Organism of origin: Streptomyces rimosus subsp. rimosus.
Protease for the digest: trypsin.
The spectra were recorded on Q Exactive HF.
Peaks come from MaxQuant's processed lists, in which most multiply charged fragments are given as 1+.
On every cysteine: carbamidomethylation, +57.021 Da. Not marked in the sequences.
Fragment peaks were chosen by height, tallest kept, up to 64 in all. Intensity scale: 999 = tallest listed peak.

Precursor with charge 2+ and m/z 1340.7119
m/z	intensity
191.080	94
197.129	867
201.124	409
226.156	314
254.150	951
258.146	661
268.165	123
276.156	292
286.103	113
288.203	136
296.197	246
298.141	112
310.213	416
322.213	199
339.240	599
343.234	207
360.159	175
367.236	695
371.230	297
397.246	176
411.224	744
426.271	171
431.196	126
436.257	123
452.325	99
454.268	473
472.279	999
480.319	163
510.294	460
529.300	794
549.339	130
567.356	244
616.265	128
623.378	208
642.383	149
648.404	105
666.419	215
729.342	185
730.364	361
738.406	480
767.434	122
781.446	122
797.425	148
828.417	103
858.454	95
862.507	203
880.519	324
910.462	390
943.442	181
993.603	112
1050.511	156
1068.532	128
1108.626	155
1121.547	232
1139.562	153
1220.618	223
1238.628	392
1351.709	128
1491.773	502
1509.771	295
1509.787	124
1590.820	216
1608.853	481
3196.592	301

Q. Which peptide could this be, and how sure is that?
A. SLGLPVVDVLDGDGTAVLMDALGPVLSG (0.99)

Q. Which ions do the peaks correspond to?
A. 201.124 b2; 254.150 internal GPV; 258.146 b3; 268.165 internal GLP; 276.156 y3; 296.197 internal PVV; 310.213 internal LPV; 343.234 a4; 360.159 internal LMD; 367.236 internal GLPV; 371.230 b4; 397.246 internal PVLS; 411.224 internal PVVD; 431.196 internal LMDA; 454.268 y5-H2O; 472.279 y5; 510.294 internal PVVDV; 529.300 y6; 549.339 b6-H2O; 567.356 b6; 623.378 internal PVVDVL; 642.383 y7; 648.404 b7-H2O; 666.419 b7; 781.446 b8; 862.507 b9-H2O; 880.519 b9; 993.603 b10; 1108.626 b11; 1491.773 b16-H2O; 1509.787 b16; 1608.853 b17

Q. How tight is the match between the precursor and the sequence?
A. Theoretical m/z 1340.7093; mass error +1.9 ppm.

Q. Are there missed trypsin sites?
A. There are none.

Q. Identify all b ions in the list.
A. b2, b3, b4, b6, b7, b8, b9, b10, b11, b16 and b17.

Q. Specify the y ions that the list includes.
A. y3, y5, y6 and y7.